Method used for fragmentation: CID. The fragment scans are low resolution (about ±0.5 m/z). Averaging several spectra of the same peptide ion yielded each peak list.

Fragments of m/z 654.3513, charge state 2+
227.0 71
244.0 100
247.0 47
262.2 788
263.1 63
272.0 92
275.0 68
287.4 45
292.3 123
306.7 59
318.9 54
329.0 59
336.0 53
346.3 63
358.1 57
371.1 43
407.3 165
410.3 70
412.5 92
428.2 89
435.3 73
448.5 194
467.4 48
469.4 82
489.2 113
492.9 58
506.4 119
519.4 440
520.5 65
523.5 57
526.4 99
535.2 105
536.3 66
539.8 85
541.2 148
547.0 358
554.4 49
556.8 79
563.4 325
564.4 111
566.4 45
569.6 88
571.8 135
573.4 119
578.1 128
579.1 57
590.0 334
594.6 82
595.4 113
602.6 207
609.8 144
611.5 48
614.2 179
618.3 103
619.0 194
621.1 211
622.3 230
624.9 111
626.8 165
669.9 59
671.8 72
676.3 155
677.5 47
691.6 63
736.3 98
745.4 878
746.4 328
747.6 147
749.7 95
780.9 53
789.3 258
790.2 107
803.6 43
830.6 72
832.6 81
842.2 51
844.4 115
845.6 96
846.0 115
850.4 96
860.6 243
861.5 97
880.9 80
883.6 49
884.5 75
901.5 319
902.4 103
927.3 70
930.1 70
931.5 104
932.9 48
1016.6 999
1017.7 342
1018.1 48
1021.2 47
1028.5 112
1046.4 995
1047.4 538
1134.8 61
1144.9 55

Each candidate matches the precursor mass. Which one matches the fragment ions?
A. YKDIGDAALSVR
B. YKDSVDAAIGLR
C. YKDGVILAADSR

(C)
Matched fragment ions of the b and y series: 7 for A, 7 for B and 17 for C.

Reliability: 99%
Fragment assignments:
| m/z | ion |
|---|---|
| 1016.6 | y10 |
| 1046.4 | b10 |
| 745.4 | y7 |
| 262.2 | y2 |
| 1047.4 | b10 M+1 |
| 519.4 | y5 |
| 1017.7 | y10 M+1 |
| 746.4 | y7 M+1 |
| 563.4 | b5 |
| 901.5 | y9 |
| 860.6 | b8 |
| 448.5 | y4 |
| 407.3 | b3 |
| 676.3 | b6 |
| 292.3 | b2 |
| 844.4 | y8 |
| 1028.5 | b10-H2O |
| 564.4 | b5 M+1 |
| 535.2 | a5 |
| 931.5 | b9 |
| 902.4 | y9 M+1 |
| 861.5 | b8 M+1 |
| 884.5 | y9-NH3 |
| 520.5 | y5 M+1 |
| 883.6 | y9-H2O |